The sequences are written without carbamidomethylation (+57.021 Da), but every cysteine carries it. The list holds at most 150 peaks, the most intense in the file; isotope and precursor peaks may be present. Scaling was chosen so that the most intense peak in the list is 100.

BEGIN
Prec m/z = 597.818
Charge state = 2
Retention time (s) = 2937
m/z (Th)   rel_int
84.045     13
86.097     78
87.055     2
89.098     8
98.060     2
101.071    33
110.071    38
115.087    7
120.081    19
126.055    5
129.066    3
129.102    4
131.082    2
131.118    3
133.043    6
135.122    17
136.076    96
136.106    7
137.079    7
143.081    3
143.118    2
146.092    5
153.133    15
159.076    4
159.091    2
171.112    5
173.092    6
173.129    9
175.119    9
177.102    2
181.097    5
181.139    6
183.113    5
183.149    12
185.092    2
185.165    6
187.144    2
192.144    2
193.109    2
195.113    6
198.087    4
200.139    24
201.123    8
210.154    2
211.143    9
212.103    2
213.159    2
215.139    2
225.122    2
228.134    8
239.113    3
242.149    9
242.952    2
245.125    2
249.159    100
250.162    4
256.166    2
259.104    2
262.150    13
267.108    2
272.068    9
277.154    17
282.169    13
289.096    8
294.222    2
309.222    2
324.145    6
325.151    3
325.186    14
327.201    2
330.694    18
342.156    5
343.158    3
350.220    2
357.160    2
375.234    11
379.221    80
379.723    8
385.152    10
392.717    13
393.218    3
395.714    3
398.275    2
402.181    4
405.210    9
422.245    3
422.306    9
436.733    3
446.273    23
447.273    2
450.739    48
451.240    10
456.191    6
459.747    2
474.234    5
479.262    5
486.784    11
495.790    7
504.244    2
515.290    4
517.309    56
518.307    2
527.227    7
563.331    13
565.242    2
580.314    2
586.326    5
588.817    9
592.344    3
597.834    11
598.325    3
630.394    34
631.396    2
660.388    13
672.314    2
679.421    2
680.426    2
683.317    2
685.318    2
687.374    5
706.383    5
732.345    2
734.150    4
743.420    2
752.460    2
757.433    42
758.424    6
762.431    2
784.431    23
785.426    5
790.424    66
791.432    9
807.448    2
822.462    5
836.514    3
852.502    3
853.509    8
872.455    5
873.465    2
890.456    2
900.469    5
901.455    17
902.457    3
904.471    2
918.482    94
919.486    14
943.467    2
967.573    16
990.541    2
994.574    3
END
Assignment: YIQCIAAISR, very strong, 99%
Calculated mass: 1193.6227 Da
Matched intensity: 54%
Cleavages seen: 8 of 9
Organism: Homo sapiens
Measured neutral mass: 1193.621 Da
Order taken from the database: Y1-I2
Annotated peaks: 175.119 is y1, 262.150 is y2, 375.234 is y3, 446.273 is y4, 517.309 is y5, 630.394 is y6, 790.424 is y7, 395.714 is y7^2, 918.482 is y8, 459.747 is y8^2, 277.154 is b2, 405.210 is b3, 565.242 is b4, 245.125 is y2-17, 900.469 is y8-18, 901.455 is y8-17, 450.739 is y8-18^2, 732.345 is b6-17, 249.159 is a2, 588.817 is prec-18^2, 115.087 is int(AA-28), 143.081 is int(AA), 173.129 is int(IS-28), 183.113 is int(IS-18), 201.123 is int(IS), 242.149 is int(IQ), 256.166 is int(IAA), 289.096 is int(QC), 402.181 is int(IQC), 84.045 is Q-17 immonium, 86.097 is L/I immonium, 101.071 is Q immonium, 133.043 is C(cam) immonium, 136.076 is Y immonium, 137.079 is Y immonium+i, 250.162 is a2+i, 447.273 is y4+i, 451.240 is y8-18^2+i, 631.396 is y6+i, 791.432 is y7+i, 902.457 is y8-17+i, 919.486 is y8+i

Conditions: The sample was sourced from Homo sapiens. Sample details: strain: HCA2-hTert; material: primary fibroblasts; genotype: ATG7 knockout; treatment: heavy SILAC labeling (13C6 Arg, 13C6 Lys); time: 4 days of labeling; medium: SILAC MEM with 15% dialyzed FBS; setting: confluent quiescent culture. Frag. method: HCD.